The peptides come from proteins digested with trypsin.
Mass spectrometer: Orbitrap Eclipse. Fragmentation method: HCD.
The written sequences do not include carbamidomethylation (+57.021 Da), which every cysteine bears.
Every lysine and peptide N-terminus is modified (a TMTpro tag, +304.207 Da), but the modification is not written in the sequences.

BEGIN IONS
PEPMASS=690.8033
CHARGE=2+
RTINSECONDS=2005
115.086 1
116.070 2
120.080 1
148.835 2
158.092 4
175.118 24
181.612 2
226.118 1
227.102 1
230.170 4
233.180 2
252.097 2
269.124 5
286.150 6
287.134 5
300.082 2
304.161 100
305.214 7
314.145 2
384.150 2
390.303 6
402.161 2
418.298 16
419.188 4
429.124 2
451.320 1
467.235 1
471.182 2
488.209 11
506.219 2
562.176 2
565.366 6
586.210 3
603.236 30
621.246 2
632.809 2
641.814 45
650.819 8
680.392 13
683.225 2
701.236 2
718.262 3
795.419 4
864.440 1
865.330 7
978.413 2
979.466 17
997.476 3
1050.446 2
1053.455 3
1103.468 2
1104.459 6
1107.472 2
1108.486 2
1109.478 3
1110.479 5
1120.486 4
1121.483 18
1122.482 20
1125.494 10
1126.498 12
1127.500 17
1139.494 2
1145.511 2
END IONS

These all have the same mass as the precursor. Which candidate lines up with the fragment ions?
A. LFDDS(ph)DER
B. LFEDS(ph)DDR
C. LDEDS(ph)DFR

The answer is A.

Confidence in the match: secure, 99%
Fragment matches: 175.118: y1, 304.161: y2, 419.188: y3, 418.298: b1, 565.366: b2, 680.392: b3, 795.419: b4, 158.092: y1-NH3, 286.150: y2-H2O, 287.134: y2-NH3, 402.161: y3-NH3, 488.209: y4-H3PO4, 603.236: y5-H3PO4, 718.262: y6-H3PO4, 865.330: y7-H3PO4, 864.440: b5-H3PO4, 979.466: b6-H3PO4, 390.303: a1, 641.814: precursor-H3PO4++, 120.080: immonium F, 305.214: intact tag